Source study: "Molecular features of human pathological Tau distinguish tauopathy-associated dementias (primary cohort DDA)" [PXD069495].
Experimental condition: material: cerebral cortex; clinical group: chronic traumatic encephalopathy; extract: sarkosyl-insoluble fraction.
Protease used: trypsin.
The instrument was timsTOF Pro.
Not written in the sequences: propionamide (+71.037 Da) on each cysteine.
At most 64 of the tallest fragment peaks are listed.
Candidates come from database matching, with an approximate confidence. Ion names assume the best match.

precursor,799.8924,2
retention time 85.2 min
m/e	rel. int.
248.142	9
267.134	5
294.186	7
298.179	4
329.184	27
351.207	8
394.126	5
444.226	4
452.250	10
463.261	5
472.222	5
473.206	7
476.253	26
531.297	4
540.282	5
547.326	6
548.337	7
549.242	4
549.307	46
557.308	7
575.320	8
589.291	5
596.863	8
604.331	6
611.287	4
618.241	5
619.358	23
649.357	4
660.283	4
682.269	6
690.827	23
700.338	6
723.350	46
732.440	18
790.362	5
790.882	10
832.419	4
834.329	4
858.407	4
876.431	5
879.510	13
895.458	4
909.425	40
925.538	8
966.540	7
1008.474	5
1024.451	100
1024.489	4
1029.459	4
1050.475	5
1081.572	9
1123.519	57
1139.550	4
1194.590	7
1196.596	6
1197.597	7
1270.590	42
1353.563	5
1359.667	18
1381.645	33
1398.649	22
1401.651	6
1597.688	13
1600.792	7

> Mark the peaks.
294.186 -> y2+ +FK | 351.207 -> y3+ +G | 452.250 -> y4+ +T | 549.307 -> y5+ +P | 723.350 -> y6+ +C | 909.425 -> y7+ +W | 1024.451 -> y8+ +D | 1123.519 -> y9+ +V | 1270.590 -> y10+ +F | 1398.649 -> y11+ +Q | 329.184 -> b3+ +SIQ | 476.253 -> b4+ +F | 575.320 -> b5+ +V | 876.431 -> b7+ +DW | 1050.475 -> b8+ +C | 531.297 -> y5-H2O+ | 1381.645 -> y11-NH3+ | 690.827 -> y11-H2O++ | 557.308 -> b5-H2O+ | 858.407 -> b7-H2O+ | 547.326 -> a5+ | 790.882 -> prec-H2O++

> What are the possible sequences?
1) SIQFVDWCPTGFK	99%